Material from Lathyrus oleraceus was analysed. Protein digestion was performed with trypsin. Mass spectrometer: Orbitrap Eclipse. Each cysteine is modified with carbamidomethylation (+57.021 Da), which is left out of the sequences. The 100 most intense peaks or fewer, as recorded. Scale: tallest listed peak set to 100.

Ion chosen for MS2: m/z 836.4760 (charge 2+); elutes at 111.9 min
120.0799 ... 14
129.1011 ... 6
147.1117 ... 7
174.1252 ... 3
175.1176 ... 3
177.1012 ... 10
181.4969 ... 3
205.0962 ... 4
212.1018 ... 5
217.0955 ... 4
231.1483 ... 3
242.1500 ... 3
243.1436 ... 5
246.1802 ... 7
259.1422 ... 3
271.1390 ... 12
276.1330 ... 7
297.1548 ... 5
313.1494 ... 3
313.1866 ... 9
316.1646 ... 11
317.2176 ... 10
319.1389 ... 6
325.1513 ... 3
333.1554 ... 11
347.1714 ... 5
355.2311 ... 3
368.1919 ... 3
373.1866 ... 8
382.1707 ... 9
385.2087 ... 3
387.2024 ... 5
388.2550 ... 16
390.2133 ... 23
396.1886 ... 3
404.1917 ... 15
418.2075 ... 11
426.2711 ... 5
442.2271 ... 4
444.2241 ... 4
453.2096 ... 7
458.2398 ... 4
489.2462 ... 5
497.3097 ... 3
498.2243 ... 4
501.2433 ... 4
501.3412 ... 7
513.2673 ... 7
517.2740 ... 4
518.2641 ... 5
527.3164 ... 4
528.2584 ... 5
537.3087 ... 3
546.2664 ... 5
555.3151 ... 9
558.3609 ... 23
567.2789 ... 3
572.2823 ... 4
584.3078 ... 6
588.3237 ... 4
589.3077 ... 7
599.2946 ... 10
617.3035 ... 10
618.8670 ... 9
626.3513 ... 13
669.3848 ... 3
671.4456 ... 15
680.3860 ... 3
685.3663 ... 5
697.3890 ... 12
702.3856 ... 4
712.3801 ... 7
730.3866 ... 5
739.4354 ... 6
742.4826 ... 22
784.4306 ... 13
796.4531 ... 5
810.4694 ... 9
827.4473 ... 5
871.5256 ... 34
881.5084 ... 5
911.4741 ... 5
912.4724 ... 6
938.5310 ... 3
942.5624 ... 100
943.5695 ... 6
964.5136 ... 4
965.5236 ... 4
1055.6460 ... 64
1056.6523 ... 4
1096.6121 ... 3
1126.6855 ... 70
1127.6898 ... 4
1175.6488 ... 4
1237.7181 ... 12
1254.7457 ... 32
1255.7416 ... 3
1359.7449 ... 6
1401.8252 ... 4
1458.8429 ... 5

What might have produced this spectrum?
1. GGVGFQAIAEALGLAAVK - near certain, 99%

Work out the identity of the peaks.
120.08  imm F
129.10  y1-H2O
147.11  y1
177.10  GF-CO internal
205.10  GF internal
242.15  ALG internal
243.14  a4
246.18  y2
271.14  b4
276.13  FQ internal
313.19  QAI internal
317.22  y3
333.16  GFQ internal
347.17  FQA internal
355.23  ALGL internal
385.21  AIAE internal
388.26  y4
390.21  a5
404.19  GFQA internal
418.21  b5
501.34  y5
528.26  b6-H2O
546.27  b6
558.36  y6
589.31  a7
599.29  b7-H2O
617.30  b7
618.87  y13-H2O++
671.45  y7
712.38  b8-H2O
730.39  b8
742.48  y8
871.53  y9
942.56  y10
943.57  y10 M+1
1055.65  y11
1056.65  y11 M+1
1126.69  y12
1127.69  y12 M+1
1237.72  y13-NH3
1254.75  y13
1255.74  y13 M+1
1401.83  y14
1458.84  y15

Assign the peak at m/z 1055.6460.
m/z 1055.6460 represents y11, namely the last 11 residues (IAEALGLAAVK), charge 1+.

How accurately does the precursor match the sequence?
Taking 836.4751 as the calculated m/z, the error equals +1.1 ppm.